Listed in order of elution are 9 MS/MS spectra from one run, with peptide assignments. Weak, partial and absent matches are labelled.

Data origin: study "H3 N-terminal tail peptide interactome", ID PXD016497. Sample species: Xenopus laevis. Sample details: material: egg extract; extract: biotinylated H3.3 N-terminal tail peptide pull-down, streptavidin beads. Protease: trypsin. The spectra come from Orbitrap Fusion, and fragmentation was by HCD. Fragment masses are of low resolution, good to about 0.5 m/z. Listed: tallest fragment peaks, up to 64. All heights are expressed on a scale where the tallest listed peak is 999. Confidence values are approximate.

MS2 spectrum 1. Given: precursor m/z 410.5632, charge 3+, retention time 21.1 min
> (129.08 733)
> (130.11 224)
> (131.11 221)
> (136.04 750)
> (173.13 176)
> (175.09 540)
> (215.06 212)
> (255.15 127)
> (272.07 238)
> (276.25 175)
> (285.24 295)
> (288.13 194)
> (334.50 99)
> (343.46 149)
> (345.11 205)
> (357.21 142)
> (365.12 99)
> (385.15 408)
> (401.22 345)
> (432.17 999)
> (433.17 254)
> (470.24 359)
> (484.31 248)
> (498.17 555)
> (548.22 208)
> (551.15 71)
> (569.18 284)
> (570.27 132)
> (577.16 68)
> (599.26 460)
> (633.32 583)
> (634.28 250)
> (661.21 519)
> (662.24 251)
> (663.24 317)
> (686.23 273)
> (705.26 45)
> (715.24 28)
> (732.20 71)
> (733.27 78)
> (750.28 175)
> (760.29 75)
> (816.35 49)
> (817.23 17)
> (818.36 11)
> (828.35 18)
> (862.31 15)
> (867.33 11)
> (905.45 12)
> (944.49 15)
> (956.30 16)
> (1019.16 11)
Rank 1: RDLLYHSLGR
Certainty: firm
Other candidates: none
Calculated monoisotopic mass: 1228.6677 Da
Bond coverage: 7 of 9
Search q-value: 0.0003
Peak labels:
175.09 → y1
345.11 → y3
173.13 → y3^2
432.17 → y4
569.18 → y5
285.24 → y5^2
732.20 → y6
272.07 → b2
385.15 → b3
498.17 → b4
661.21 → b5
215.06 → y2-NH3
551.15 → y5-H2O
276.25 → y5-H2O^2
715.24 → y6-NH3
129.08 → a1
357.21 → a3
470.24 → a4
136.04 → imm. Y
433.17 → y4 M+1
570.27 → y5 M+1
662.24 → b5 M+1

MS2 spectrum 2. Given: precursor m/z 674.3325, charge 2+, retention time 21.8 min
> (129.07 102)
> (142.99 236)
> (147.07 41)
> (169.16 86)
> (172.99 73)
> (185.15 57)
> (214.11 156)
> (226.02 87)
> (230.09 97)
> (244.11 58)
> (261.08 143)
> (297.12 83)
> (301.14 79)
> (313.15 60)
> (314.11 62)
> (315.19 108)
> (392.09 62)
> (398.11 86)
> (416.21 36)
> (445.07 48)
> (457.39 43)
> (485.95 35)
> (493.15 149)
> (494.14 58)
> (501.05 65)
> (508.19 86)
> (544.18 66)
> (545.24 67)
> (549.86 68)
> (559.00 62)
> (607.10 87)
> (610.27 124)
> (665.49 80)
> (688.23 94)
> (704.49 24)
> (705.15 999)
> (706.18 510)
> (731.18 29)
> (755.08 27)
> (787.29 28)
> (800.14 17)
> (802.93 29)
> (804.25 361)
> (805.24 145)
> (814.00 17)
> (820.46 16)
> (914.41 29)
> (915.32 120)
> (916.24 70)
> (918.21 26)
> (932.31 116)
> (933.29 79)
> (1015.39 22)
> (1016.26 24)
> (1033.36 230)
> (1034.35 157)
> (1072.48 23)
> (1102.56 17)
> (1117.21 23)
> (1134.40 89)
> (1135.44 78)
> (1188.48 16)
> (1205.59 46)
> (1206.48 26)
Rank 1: AAATTQVPDTMNK
Certainty: firm
Other candidates: none
Calculated monoisotopic mass: 1346.6500 Da
Bond coverage: 10 of 12
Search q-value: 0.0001
Peak labels:
147.07 → y1
261.08 → y2
392.09 → y3
493.15 → y4
705.15 → y6
804.25 → y7
932.31 → y8
1033.36 → y9
1134.40 → y10
1205.59 → y11
142.99 → b2
214.11 → b3
315.19 → b4
416.21 → b5
544.18 → b6
129.07 → y1-H2O
244.11 → y2-NH3
688.23 → y6-NH3
787.29 → y7-NH3
914.41 → y8-H2O
915.32 → y8-NH3
1015.39 → y9-H2O
508.19 → y9-H2O^2
1188.48 → y11-NH3
297.12 → b4-H2O
398.11 → b5-H2O
494.14 → y4 M+1
706.18 → y6 M+1
805.24 → y7 M+1
916.24 → y8-NH3 M+1
933.29 → y8 M+1
1034.35 → y9 M+1
1135.44 → y10 M+1
1206.48 → y11 M+1

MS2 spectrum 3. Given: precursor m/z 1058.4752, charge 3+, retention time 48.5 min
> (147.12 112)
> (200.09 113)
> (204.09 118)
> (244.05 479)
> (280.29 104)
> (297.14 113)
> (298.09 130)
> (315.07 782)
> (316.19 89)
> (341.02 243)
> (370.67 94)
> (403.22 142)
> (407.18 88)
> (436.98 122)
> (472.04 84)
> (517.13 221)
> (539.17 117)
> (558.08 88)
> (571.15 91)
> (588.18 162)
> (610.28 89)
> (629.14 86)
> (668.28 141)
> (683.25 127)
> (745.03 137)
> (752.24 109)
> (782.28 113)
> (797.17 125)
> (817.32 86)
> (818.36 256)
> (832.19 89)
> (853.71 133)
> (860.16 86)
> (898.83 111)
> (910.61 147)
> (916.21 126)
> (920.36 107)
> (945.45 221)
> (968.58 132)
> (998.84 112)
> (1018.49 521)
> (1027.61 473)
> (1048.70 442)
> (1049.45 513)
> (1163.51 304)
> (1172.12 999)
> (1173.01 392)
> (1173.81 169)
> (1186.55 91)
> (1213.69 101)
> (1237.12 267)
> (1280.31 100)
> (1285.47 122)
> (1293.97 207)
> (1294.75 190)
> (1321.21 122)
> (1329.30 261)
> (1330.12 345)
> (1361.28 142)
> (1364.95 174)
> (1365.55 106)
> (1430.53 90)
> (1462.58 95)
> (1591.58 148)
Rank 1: NEAMAANEPEVNVAAAEVEADDDNEGDKKK
Certainty: good
Other candidates: none
Calculated monoisotopic mass: 3172.4102 Da
Bond coverage: 13 of 29
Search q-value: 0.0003
Peak labels:
147.12 → y1
403.22 → y3
818.36 → y7
1163.51 → y10
1462.58 → y13
1591.58 → y14
832.19 → y15^2
1172.12 → y22^2
1293.97 → y24^2
1329.30 → y25^2
1364.95 → y26^2
1430.53 → y27^2
244.05 → b2
315.07 → b3
517.13 → b5
588.18 → b6
297.14 → b3-H2O
298.09 → b3-NH3
571.15 → b6-NH3

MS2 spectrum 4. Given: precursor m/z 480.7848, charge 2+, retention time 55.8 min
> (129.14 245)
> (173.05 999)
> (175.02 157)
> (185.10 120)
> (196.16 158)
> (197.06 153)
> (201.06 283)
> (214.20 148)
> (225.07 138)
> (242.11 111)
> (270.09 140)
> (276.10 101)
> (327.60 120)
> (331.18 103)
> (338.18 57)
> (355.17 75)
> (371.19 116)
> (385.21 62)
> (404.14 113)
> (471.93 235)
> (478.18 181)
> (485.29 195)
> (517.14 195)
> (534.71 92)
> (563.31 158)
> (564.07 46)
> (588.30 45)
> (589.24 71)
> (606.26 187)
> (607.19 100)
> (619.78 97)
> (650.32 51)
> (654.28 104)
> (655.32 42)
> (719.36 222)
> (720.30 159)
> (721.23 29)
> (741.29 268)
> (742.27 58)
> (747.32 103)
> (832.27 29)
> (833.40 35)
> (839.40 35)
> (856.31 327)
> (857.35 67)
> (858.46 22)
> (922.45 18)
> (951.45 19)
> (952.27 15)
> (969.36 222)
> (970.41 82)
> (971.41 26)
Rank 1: QLLQFVGR
Certainty: firm
Other candidates: none
Calculated monoisotopic mass: 959.5553 Da
Bond coverage: 5 of 7
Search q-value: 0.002
Peak labels:
175.02 → y1
331.18 → y3
478.18 → y4
606.26 → y5
719.36 → y6
242.11 → b2
355.17 → b3
588.30 → y5-H2O
589.24 → y5-NH3
225.07 → b2-NH3
338.18 → b3-NH3
214.20 → a2 or y2-H2O
471.93 → p-H2O^2

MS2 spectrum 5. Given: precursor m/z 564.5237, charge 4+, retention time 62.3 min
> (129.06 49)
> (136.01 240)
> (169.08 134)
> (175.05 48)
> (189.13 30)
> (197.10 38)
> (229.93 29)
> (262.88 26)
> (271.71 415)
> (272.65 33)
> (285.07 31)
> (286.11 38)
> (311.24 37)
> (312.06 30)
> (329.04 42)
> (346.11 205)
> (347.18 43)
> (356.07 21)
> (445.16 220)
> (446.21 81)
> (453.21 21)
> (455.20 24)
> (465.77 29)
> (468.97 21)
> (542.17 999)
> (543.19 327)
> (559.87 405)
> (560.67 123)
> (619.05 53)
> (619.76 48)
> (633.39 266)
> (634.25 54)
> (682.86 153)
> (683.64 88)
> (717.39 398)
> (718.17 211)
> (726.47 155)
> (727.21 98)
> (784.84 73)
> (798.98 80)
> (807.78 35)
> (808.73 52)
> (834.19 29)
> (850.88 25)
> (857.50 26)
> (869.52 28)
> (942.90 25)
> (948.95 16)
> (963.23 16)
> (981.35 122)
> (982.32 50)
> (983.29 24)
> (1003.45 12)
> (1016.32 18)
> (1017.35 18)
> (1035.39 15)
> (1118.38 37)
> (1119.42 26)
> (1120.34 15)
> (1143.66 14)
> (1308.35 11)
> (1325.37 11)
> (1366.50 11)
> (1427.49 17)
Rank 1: STTKDDDAFHFVSYVPVNGR
Certainty: good
Other candidates: SSTKEDDAFHFVSYVPVNGR (speculative)
Another sequence also explains some of the peaks.
Calculated monoisotopic mass: 2254.0655 Da
Bond coverage: 12 of 19
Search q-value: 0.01
Peak labels for the leading candidate:
175.05 → y1
346.11 → y3
445.16 → y4
542.17 → y5
271.71 → y5^2
189.13 → b2
834.19 → b8
981.35 → b9
1118.38 → b10
559.87 → b10^2
633.39 → b11^2
682.86 → b12^2
726.47 → b13^2
807.78 → b14^2
857.50 → b15^2
329.04 → y3-NH3
798.98 → b14-H2O^2
717.39 → b13-H2O^2 or y19-H2O^3
136.01 → imm. Y
446.21 → y4 M+1
543.19 → y5 M+1
982.32 → b9 M+1
1119.42 → b10 M+1

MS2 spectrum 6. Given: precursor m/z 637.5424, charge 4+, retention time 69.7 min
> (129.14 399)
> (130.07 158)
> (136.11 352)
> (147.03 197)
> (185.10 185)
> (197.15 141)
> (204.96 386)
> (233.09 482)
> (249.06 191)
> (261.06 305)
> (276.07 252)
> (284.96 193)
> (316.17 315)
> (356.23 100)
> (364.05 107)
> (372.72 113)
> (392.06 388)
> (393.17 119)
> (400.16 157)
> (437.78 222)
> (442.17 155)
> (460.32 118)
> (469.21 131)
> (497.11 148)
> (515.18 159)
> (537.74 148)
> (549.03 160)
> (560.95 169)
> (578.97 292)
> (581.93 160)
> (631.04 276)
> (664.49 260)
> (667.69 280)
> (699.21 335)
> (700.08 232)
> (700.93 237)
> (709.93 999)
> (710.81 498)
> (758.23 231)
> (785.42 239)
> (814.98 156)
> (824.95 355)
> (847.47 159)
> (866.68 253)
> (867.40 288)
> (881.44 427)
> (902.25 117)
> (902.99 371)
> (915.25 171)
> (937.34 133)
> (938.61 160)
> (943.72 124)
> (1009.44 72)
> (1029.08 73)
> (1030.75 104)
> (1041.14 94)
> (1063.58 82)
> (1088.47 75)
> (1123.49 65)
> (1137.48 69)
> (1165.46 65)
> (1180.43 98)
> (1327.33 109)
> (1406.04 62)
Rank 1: M[Oxidation]GAPSNGLAEYLFDKHTLGEDHE
Certainty: firm
Other candidates: none
Calculated monoisotopic mass: 2546.1384 Da
Bond coverage: 12 of 22
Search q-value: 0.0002
Peak labels:
284.96 → y2
400.16 → y3
699.21 → y6
937.34 → y8
469.21 → y8^2
1180.43 → y10
1327.33 → y11
664.49 → y11^2
866.68 → y14^2
902.25 → y15^2
1088.47 → y19^2
758.23 → y20^3
204.96 → b2
276.07 → b3
631.04 → b7
316.17 → b7^2
442.17 → b5-H2O
136.11 → imm. Y

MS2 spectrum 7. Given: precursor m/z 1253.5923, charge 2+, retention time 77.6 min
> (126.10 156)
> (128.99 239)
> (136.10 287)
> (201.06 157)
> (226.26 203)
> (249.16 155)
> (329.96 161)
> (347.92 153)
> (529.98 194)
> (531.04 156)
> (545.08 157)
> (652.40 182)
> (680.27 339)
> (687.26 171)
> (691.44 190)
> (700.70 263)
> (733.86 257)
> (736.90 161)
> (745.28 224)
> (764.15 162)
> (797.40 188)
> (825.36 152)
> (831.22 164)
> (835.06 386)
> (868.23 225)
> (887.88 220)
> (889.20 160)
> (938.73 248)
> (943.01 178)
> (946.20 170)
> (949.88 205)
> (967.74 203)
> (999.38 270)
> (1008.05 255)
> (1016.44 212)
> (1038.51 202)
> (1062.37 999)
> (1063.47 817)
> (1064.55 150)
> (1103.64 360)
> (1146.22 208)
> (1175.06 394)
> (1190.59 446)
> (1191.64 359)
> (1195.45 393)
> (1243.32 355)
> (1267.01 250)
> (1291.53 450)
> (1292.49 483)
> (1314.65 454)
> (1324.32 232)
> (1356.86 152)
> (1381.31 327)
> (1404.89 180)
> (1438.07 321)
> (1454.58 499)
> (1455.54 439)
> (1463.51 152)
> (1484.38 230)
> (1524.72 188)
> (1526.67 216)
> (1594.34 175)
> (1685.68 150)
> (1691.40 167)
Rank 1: MSEVTTSSSAAYTQPLSSNEIFR
Certainty: tentative
Other candidates: none
Peak labels:
1062.37 → y9
1190.59 → y10
1291.53 → y11
1454.58 → y12
347.92 → b3
201.06 → b2-H2O
329.96 → b3-H2O
529.98 → b5-H2O
136.10 → imm. Y
1063.47 → y9 M+1
1191.64 → y10 M+1
1455.54 → y12 M+1

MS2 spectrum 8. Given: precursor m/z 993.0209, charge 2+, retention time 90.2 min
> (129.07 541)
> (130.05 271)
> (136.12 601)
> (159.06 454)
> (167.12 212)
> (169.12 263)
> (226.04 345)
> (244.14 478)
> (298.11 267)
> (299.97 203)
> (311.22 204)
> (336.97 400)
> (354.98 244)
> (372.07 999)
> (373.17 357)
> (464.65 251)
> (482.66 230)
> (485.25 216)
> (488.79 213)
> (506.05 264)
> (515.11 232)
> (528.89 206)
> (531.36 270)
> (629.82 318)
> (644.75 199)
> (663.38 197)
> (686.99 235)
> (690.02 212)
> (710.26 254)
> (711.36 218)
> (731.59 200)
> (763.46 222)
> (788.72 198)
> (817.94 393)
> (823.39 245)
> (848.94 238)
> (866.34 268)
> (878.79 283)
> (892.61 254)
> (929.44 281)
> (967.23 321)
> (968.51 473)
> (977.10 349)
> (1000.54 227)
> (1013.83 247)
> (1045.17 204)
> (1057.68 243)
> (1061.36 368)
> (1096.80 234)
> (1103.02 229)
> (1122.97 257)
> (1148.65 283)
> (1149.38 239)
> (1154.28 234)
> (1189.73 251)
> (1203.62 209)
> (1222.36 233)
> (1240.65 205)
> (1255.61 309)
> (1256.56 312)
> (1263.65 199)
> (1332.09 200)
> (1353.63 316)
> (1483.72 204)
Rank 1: SDLWQTSSIGSPLQIPQK
Certainty: good
Other candidates: none
Calculated monoisotopic mass: 1984.0266 Da
Bond coverage: 7 of 17
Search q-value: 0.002
Peak labels:
372.07 → y3
485.25 → y4
823.39 → y7
967.23 → y9
1483.72 → y14
629.82 → b5
817.94 → b7
354.98 → y3-NH3
1149.38 → y11-H2O
159.06 → imm. W
373.17 → y3 M+1

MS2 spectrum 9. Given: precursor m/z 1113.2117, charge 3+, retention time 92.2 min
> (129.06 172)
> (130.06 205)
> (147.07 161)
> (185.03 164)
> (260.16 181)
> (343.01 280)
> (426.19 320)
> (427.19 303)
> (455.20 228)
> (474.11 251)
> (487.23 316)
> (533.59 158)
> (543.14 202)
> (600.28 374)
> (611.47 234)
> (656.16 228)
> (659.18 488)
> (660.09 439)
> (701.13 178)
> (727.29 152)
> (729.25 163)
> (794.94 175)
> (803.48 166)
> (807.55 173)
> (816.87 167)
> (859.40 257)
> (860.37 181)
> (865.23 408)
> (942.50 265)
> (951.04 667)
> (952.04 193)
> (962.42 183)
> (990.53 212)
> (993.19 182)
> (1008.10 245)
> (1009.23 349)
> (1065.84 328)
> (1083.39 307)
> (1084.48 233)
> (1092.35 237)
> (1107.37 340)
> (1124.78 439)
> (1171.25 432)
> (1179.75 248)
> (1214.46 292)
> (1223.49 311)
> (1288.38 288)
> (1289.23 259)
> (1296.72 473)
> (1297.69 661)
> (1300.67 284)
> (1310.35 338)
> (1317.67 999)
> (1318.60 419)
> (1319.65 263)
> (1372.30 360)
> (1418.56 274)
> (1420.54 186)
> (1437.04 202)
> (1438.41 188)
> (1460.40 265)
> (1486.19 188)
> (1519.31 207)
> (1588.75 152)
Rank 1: MGIGDSGGAFSGGNDNPTNGLTPHQNQILNLIK
Certainty: good
Other candidates: none
Calculated monoisotopic mass: 3336.6157 Da
Bond coverage: 15 of 32
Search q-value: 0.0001
Peak labels:
147.07 → y1
260.16 → y2
487.23 → y4
600.28 → y5
1083.39 → y9
1317.67 → y11
1418.56 → y12
1588.75 → y14
794.94 → y14^2
951.04 → y17^2
1008.10 → y18^2
1065.84 → y19^2
1179.75 → y22^2
1223.49 → y23^2
1296.72 → y24^2
474.11 → b5
129.06 → y1-H2O
130.06 → y1-NH3
1300.67 → y11-NH3
543.14 → b6-H2O
962.42 → b11-H2O
1107.37 → p-H2O^3
1084.48 → y9 M+1
1318.60 → y11 M+1